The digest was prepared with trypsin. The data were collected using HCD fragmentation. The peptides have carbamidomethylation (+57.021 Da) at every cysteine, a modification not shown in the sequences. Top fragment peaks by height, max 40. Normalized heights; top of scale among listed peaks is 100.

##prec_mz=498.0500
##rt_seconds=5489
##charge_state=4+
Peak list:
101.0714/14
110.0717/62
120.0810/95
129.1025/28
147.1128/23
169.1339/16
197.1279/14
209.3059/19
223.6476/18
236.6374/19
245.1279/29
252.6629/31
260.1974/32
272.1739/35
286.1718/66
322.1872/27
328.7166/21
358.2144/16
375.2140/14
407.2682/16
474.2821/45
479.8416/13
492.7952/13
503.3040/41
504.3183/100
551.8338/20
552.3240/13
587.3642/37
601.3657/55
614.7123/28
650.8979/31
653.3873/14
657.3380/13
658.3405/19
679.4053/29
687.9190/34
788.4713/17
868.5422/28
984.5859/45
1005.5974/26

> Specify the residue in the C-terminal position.
It is lysine (K).

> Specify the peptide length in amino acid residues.
18 residues.

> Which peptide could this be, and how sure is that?
1. FARVPLALHPVVGQPFLK (very strong)

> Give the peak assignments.
147.1128 y1; 260.1974 y2; 407.2682 y3; 504.3183 y4; 252.6629 y4(2+); 788.4713 y7; 984.5859 y9; 492.7952 y9(2+); 653.3873 y12(2+); 614.7123 y17(3+); 375.2140 b3; 474.2821 b4; 286.1718 b5(2+); 868.5422 b8; 1005.5974 b9; 503.3040 b9(2+); 551.8338 b10(2+); 601.3657 b11(2+); 650.8979 b12(2+); 679.4053 b13(2+); 129.1025 y1-18; 169.1339 int VP-28; 197.1279 int VP; 245.1279 int PF; 322.1872 int ALH; 358.2144 int PFL; 101.0714 Q immonium; 110.0717 H immonium; 120.0810 F immonium

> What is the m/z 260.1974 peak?
m/z 260.1974, ion y2, the last 2 residues (LK), charge 1+.

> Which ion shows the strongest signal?
m/z 504.3183 is due to y4, that is, the last 4 residues (PFLK), charge 1+.